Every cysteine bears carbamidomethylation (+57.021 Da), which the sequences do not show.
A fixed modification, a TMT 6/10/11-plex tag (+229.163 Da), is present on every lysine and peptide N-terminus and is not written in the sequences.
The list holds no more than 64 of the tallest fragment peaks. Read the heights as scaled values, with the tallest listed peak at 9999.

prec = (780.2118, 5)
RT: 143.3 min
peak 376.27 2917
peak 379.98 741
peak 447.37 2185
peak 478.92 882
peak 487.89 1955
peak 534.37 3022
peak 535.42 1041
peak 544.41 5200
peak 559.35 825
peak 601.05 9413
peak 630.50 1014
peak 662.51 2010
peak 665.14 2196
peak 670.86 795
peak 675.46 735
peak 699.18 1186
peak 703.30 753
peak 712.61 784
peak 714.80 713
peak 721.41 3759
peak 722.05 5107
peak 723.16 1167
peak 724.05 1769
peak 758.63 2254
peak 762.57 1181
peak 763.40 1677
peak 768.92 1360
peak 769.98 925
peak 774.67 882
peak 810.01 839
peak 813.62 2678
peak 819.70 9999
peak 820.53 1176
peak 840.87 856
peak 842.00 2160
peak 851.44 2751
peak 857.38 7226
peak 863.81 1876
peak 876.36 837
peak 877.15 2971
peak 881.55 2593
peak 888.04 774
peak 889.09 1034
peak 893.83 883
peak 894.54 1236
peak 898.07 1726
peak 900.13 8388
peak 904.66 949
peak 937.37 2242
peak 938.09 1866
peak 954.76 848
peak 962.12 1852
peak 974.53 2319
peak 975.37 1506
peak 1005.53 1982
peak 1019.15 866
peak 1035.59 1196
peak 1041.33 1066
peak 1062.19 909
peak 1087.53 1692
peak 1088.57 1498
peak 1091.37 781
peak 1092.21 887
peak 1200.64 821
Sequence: DDVAQTDLLQIDPNFGSKEDFDSLLQSAK
Assignment confidence: 0.90
Other possibilities: none close
PTMs: only the fixed ones | Formula: C163[13C]12H277N38[15N]3O58 | Calculated monoisotopic mass: 3896.0300 Da | Precursor mass error: -1.9 ppm | Share of listed intensity explained: 48% | Cleavages seen: 11 of 28 | Source protein: Amino acid transporter heavy chain SLC3A2 (SLC3A2, P08195) | Location: 270-298 | Protein's organism: Homo sapiens | Measured neutral mass: 3896.023 Da | Residues whose order the peaks leave open: D1-V3, Q5-D7, D12-L25
Peak labels: 376.27 [y1] | 447.37 [y2] | 534.37 [y3] | 535.42 [y3 13C] | 544.41 [b8++] | 559.35 [b3] | 601.05 [b9++] | 630.50 [b4] | 662.51 [y4] | 721.41 [b11++] | 819.70 [y18+++] | 857.38 [y19+++] | 900.13 [y20+++] | 974.53 [b7] | 975.37 [b7 13C] | 1087.53 [b8] | 1200.64 [b9]

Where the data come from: The material is from Homo sapiens. Protease used: trypsin. Spectra were acquired by CID fragmentation; the instrument was Orbitrap Fusion Lumos. Low-resolution MS/MS; allow 0.5 m/z on fragment masses.